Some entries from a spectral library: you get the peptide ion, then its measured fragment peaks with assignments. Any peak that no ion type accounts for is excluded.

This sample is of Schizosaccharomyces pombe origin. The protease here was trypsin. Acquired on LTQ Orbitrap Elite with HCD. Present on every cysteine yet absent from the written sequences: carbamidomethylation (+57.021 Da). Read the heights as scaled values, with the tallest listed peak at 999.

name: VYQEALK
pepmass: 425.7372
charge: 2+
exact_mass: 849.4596
peaks:
  129.102: 64  # y1-H2O
  130.085: 38  # y1-NH3
  136.075: 389  # imm Y
  147.113: 83  # y1
  201.085: 12  # int(EA)
  235.144: 633  # a2
  245.128: 13  # b2-H2O
  258.108: 29  # int(QE)
  260.196: 53  # y2
  263.138: 148  # b2
  285.668: 13  # y5-H2O++
  292.128: 42  # int(YQ)
  329.145: 54  # int(QEA)
  331.234: 73  # y3
  367.685: 23  # y6-NH3++
  376.201: 109  # y6++
  421.171: 24  # int(YQE)
  442.229: 34  # int(QEAL)
  460.276: 115  # y4
  492.206: 35  # int(YQEA)
  570.324: 102  # y5-H2O
  571.308: 235  # y5-NH3
  588.334: 742  # y5
  734.370: 31  # y6-NH3
  751.397: 999  # y6
Confidence: secure, 99%

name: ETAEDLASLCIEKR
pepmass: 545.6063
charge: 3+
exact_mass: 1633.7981
peaks:
  173.092: 101  # int(TA)
  175.120: 41  # y1
  185.129: 40  # int(LA)
  201.087: 226  # int(AE)
  201.124: 48  # int(SL)
  203.103: 128  # a2
  213.087: 157  # b2-H2O
  229.120: 44  # int(DL)
  231.098: 91  # b2
  245.077: 54  # int(ED)
  284.125: 64  # b3-H2O
  298.102: 50  # int(AED-H2O)
  300.155: 33  # int(DLA)
  303.214: 79  # y2
  316.113: 146  # int(AED)
  353.189: 73  # y5++
  409.731: 47  # y6++
  413.165: 77  # b4-H2O
  429.199: 33  # int(AEDL)
  445.230: 32  # y11+++
  453.246: 310  # y7++
  468.909: 57  # y12+++
  488.766: 599  # y8++
  502.592: 48  # y13+++
  528.194: 113  # b5-H2O
  593.813: 91  # y10-H2O++
  602.821: 999  # y10++
  641.276: 31  # b6-H2O
  658.338: 332  # y11-H2O++
  667.342: 803  # y11++
  693.856: 56  # y12-H2O++
  702.860: 886  # y12++
  705.369: 190  # y5
  753.381: 102  # y13++
  818.461: 88  # y6
  905.487: 228  # y7
  976.525: 176  # y8
Confidence: secure, 99%

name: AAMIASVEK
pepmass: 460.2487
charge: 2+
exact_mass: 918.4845
peaks:
  129.102: 16  # y1-H2O
  143.081: 345  # b2
  147.113: 38  # y1
  175.091: 46  # int(AM-CO)
  203.085: 45  # int(AM)
  217.137: 289  # int(MI-CO)
  245.132: 106  # int(MI)
  258.145: 29  # y2-H2O
  274.122: 270  # b3
  276.155: 78  # y2
  316.168: 35  # int(AMI)
  323.690: 37  # y6++
  359.213: 48  # a4
  375.223: 34  # y3
  387.207: 47  # b4
  389.212: 242  # y7++
  403.199: 19  # int(MIAS)
  424.730: 28  # y8++
  462.255: 190  # y4
  515.284: 31  # y5-H2O
  533.292: 945  # y5
  646.376: 999  # y6
  759.402: 11  # y7-H2O
  777.417: 924  # y7
  848.453: 180  # y8
Confidence: secure, 99%

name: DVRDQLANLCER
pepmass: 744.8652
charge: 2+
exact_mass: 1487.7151
peaks:
  175.119: 58  # y1
  187.105: 13  # a2
  371.201: 21  # b3
  447.165: 15  # y3-NH3
  486.230: 57  # b4
  577.273: 12  # y4
  629.303: 26  # y10-NH3++
  637.817: 19  # y10++
  678.841: 13  # y11-NH3++
  687.351: 999  # y11++
  691.317: 16  # y5
  735.862: 48  # precursor-H2O++
  736.354: 134  # precursor-NH3++
  762.354: 30  # y6
  875.436: 17  # y7
  912.458: 11  # b8
  1003.497: 56  # y8
  1025.532: 21  # b9
  1100.519: 15  # y9-H2O
  1314.612: 26  # b11
Confidence: secure, 99%